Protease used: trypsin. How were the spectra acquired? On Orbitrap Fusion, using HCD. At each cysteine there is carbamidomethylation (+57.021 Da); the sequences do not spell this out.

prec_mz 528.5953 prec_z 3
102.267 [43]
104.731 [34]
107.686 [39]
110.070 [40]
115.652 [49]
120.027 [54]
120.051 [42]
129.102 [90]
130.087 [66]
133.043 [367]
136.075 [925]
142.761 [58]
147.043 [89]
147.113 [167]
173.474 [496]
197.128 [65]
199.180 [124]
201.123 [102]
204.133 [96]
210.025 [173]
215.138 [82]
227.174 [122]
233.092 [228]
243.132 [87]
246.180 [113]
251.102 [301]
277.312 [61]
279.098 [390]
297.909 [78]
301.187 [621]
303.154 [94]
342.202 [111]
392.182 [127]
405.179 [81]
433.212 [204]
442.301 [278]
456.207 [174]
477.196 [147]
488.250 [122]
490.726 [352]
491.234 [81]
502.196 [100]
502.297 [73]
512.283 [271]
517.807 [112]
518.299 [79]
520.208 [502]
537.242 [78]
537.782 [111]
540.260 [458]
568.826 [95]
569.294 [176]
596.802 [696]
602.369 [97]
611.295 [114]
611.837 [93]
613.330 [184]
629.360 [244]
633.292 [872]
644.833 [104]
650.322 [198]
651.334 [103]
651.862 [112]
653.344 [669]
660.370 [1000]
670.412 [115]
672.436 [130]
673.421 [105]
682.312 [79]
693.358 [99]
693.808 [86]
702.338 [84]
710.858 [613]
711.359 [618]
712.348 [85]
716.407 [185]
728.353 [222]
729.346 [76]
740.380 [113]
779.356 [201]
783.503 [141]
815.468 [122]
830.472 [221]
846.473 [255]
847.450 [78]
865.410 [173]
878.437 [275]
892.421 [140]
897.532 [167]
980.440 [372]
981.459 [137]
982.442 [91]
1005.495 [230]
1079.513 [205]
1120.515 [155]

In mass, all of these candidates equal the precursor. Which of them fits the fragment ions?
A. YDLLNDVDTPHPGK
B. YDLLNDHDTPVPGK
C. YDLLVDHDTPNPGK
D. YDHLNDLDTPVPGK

C, that is, YDLLVDHDTPNPGK.

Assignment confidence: very high
Matched peaks: 110.070 = H immonium | 129.102 = y1-H2O | 130.087 = y1-NH3 | 136.075 = Y immonium | 147.113 = y1 | 199.180 = int. LL-CO | 204.133 = y2 | 227.174 = int. LL | 251.102 = a2 | 279.098 = b2 | 301.187 = y3 | 342.202 = int. DLL | 392.182 = b3 | 433.212 = y8++ | 490.726 = y9++ | 512.283 = y5 | 540.260 = y10++ | 596.802 = y11++ | 613.330 = y6 | 633.292 = b11-H2O++ | 644.833 = y12-NH3++ | 653.344 = y12++ | 682.312 = b12-NH3++ | 702.338 = y13-NH3++ | 710.858 = y13++ | 711.359 = y13++ M+1 | 728.353 = y7 | 865.410 = y8 | 980.440 = y9 | 1079.513 = y10